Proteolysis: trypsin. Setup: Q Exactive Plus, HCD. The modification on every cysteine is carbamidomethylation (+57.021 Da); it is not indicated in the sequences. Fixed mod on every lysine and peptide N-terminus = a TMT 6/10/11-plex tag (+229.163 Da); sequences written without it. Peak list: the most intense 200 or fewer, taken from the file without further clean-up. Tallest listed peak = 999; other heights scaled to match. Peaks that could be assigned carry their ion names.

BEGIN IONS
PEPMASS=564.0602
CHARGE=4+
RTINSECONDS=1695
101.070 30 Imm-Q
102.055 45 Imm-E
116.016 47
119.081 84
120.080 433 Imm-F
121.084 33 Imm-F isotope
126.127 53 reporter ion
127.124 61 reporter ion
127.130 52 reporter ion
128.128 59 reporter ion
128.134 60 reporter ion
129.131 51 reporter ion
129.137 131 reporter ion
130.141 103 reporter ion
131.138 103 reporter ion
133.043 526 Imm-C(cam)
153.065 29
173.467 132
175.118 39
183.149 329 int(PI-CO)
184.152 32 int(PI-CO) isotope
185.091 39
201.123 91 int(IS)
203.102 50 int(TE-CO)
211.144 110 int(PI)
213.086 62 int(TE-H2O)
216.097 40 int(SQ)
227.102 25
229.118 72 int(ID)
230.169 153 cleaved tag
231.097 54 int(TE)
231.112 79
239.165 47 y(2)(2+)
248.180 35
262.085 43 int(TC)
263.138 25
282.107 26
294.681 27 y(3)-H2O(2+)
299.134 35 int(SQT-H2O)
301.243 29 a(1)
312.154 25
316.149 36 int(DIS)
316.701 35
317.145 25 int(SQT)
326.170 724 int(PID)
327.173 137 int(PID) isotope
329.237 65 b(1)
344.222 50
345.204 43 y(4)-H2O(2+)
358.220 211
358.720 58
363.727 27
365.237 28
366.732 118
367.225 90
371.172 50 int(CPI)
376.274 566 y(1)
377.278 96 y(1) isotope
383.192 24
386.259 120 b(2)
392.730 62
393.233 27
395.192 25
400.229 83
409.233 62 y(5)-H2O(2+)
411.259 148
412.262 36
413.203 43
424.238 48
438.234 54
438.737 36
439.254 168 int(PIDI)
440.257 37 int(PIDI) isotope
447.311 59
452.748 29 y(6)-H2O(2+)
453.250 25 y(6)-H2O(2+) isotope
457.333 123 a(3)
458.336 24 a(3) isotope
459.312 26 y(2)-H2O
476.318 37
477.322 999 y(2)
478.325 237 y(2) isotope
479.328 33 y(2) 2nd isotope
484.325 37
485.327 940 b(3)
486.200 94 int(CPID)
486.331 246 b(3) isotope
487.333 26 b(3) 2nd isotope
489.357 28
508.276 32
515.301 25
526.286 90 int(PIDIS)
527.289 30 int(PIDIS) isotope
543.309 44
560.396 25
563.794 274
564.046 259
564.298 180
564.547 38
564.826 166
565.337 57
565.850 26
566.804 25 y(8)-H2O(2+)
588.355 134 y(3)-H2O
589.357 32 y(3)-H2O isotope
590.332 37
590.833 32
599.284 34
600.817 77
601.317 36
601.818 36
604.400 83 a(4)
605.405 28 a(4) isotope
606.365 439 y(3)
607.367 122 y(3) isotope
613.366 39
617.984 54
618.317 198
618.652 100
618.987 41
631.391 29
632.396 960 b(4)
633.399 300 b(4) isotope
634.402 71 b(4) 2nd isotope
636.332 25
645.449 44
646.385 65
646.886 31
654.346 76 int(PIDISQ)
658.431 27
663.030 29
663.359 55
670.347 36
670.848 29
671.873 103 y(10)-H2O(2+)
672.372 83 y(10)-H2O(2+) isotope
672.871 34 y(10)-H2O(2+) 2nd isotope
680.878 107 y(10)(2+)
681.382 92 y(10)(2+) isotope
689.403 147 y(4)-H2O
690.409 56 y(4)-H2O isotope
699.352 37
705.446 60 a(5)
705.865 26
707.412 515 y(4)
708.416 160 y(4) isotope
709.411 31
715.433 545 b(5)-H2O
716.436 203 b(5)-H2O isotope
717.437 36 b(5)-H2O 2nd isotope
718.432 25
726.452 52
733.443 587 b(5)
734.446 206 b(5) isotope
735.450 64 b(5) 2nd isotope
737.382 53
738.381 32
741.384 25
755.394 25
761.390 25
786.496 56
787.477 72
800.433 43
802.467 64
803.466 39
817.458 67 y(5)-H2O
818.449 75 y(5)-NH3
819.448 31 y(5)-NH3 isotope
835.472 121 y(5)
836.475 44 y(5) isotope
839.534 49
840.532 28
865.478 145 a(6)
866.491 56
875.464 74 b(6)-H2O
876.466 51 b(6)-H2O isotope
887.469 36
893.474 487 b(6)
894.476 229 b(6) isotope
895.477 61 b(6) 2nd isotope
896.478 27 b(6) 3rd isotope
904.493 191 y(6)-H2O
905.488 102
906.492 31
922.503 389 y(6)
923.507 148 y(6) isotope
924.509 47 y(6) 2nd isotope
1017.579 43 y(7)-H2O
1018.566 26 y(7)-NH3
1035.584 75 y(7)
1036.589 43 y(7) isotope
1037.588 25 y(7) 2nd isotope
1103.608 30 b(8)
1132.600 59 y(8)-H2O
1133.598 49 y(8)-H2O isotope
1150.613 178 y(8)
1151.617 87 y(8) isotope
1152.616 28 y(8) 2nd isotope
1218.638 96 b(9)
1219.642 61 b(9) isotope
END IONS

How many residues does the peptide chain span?
16 residues.

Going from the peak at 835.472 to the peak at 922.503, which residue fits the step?
The step is 87.031; serine (S) has residue mass 87.032 and matches it.

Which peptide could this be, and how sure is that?
VGVFTCPIDISQTETK 99%

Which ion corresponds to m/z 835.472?
Ion y(5) is the peak at m/z 835.472: the last 5 residues (QTETK), charge 1+.

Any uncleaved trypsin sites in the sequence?
Count: 0.

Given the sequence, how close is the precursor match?
Referenced to the computed m/z of 564.0605, the error is -0.5 ppm.

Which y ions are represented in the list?
y1, y2, y3, y4, y5, y6, y7, y8 and y10.